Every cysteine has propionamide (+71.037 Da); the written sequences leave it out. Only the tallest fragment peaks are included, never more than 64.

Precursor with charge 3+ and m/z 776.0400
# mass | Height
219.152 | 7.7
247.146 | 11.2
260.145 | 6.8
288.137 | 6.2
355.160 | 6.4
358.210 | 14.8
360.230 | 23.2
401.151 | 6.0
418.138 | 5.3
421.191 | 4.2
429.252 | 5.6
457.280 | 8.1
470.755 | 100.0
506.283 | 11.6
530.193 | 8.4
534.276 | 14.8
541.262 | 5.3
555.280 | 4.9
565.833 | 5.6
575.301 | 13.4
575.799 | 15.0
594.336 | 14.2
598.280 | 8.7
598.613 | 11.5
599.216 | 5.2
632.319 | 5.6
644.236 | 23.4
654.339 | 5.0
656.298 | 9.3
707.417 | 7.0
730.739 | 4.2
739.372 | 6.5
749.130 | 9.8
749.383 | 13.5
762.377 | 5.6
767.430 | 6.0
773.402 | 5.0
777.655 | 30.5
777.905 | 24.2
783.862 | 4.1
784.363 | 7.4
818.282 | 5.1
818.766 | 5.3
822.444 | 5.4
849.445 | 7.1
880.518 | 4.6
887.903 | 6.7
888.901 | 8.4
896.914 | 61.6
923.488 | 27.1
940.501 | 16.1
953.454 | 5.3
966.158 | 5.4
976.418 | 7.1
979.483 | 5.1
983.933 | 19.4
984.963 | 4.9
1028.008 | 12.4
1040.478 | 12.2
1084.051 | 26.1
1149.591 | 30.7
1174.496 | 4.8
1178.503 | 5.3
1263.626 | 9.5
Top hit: FVLCPECENPETDLHVNPK
Probability: 99%
Modified residues: only the fixed ones
Molecular formula: C101H156N26O33S2
Precursor error: +9.1 ppm
Cleavages seen: 12 of 18
From protein: Eukaryotic translation initiation factor 5 (EIF5, P55010)
Neutral mass: 2325.098 Da
Stretches of unproven order: F1-V2, P5-E6, C7-E8, P10-E11, N17-K19
Fragment assignments: 896.914 (y(15)++); 1149.591 (y(10)); 923.488 (y(8)); 644.236 (internal PECEN); 360.230 (b(3)); 983.933 (y(16)++); 575.799 (y(10)++ iso1); 358.210 (y(3)); 534.276 (b(4)); 594.336 (y(5)); 575.301 (y(10)++); 1040.478 (y(17)++); 506.283 (a(4)); 247.146 (b(2)); 1263.626 (y(11)); 656.298 (y(16)+++); 530.193 (internal PECE); 457.280 (y(4)); 219.152 (a(2)); 784.363 (y(13)++ iso1); 976.418 (b(16)-NH3++); 707.417 (y(6)); 887.903 (y(15)-H2O++); 401.151 (internal CPE); 632.319 (y(11)++); 822.444 (y(7)); 418.138 (internal CEN); 984.963 (b(16)++); 783.862 (y(13)++)

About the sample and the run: The material is from Homo sapiens. Cortex homogenised, sarkosyl-insoluble fraction isolated by ultracentrifugation, FASP trypsin digestion with acrylamide alkylation, C18 desalting; nanoElute C18 90 min gradient on timsTOF Pro in DDA-PASEF mode. Sample conditions: material: cerebral cortex; clinical group: Alzheimer disease; extract: sarkosyl-insoluble fraction. Protein cleavage by trypsin. The instrument used was timsTOF Pro.